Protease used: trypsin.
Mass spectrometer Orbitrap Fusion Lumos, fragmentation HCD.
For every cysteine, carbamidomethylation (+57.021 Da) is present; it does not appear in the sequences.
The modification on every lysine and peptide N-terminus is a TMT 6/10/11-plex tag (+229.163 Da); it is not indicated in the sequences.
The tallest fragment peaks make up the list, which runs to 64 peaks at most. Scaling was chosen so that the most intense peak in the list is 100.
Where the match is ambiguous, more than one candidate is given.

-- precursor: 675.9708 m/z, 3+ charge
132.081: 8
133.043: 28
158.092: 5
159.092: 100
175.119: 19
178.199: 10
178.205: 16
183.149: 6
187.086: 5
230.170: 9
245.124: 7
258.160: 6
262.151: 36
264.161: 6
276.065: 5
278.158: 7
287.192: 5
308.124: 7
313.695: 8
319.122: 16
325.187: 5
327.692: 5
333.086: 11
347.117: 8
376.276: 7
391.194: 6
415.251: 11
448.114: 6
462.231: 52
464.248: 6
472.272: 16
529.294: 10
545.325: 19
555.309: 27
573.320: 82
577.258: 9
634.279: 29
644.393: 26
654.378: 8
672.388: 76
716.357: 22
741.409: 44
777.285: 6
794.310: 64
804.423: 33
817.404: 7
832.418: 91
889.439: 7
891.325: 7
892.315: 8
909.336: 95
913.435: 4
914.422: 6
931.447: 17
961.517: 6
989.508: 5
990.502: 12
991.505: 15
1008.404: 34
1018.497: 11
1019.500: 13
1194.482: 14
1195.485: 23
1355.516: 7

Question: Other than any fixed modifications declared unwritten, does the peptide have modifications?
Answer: None to report.

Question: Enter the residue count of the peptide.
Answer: Residue count: 16.

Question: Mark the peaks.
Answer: 175.119 = y1; 262.151 = y2; 391.194 = y3; 462.231 = y4; 577.258 = y5; 634.279 = y6; 794.310 = y7; 909.336 = y8; 1008.404 = y9; 1194.482 = y10; 287.192 = b1; 415.251 = b2; 472.272 = b3; 573.320 = b4; 672.388 = b5; 832.418 = b6; 1018.497 = b7; 158.092 = y1-NH3; 245.124 = y2-NH3; 777.285 = y7-NH3; 891.325 = y8-H2O; 892.315 = y8-NH3; 555.309 = b4-H2O; 654.378 = b5-H2O; 545.325 = a4; 644.393 = a5; 804.423 = a6; 990.502 = a7; 276.065 = internal DC; 319.122 = internal CW-CO; 333.086 = internal DCG; 347.117 = internal CW; 448.114 = internal DCGD; 133.043 = imm. C(cam); 159.092 = imm. W; 230.170 = tag ion; 991.505 = a7 iso1; 1019.500 = b7 iso1

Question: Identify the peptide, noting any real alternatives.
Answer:
* GQGTVCWVDCGDAESR (0.99)

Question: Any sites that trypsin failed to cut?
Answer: No.

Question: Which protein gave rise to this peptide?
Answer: Protein disulfide-isomerase A5 (Pdia5, Q921X9), residues 74 to 89.

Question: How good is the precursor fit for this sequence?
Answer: The calculated m/z comes out at 675.9700, for an error of +1.1 ppm.